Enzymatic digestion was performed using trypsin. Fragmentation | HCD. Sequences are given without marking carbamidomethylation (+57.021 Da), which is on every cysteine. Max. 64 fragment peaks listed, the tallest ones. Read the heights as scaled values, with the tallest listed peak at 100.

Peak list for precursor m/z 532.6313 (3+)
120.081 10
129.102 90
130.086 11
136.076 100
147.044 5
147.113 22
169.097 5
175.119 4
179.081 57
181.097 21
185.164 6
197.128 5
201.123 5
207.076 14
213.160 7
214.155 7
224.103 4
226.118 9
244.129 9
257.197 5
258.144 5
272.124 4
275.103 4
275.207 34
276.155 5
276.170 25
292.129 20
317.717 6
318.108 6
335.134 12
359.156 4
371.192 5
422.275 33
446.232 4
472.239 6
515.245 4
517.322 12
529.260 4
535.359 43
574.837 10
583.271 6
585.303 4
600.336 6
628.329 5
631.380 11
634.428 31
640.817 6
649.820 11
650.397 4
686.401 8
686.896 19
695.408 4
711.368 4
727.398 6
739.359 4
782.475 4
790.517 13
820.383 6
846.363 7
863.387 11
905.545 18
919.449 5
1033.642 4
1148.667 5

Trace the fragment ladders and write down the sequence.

The neutral mass calculated from the precursor m/z 532.6313 and charge 3+ is 1594.872 Da.

Reading the y ions from the C-terminus, with water plus a proton (19.018) as the start:
y1 147.113: +128.095 = K
y2 275.207: +128.094 = K
y3 422.275: +147.068 = F
y4 535.359: +113.084 = L/I
y5 634.428: +99.069 = V
y? 790.517: +156.089 = perhaps R, or G + V (order unknown)
y? 905.545: +115.028 = D
y? 1033.642: +128.097 = K
y? 1148.667: +115.025 = D
Step from the last y ion to MH+: 447.21 = a gap that this step does not resolve

With a proton (1.007) as the starting point, the b ladder from the N-terminus reads:
b1 207.076: +206.069 = Y with the terminal +43.01
b2 335.134: +128.058 = Q
b? 863.387: +528.253 = a gap that this step does not resolve

Joining the ladders at b 335.134 and y 1148.667: 113.09 = L/I
Joining the ladders at b 863.387 and y 790.517: 57.02 = G
Joining the ladders at b 863.387 and y 634.428: 99.07 = V

Spectrum assigned to (+43.01)-YQLDKDGVVLFKK (calc. 1594.872 Da). The mass differences alone cannot distinguish L from I.

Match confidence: confident, 99%
Peak annotations:
147.113: y1
275.207: y2
422.275: y3
535.359: y4
634.428: y5
317.717: y5²⁺
790.517: y7
905.545: y8
1033.642: y9
517.322: y9²⁺
1148.667: y10
574.837: y10²⁺
631.380: y11²⁺
695.408: y12²⁺
207.076: b1
335.134: b2
863.387: b7
129.102: y1-H2O
130.086: y1-NH3
257.197: y2-H2O
686.401: y12-H2O²⁺
686.896: y12-NH3²⁺
318.108: b2-NH3
846.363: b7-NH3
179.081: a1
185.164: internal VL-CO
213.160: internal VL
244.129: internal DK
272.124: internal DGV
276.170: internal FK
359.156: internal DKD
371.192: internal DGVV
472.239: internal LDKD
120.081: immonium F
136.076: immonium Y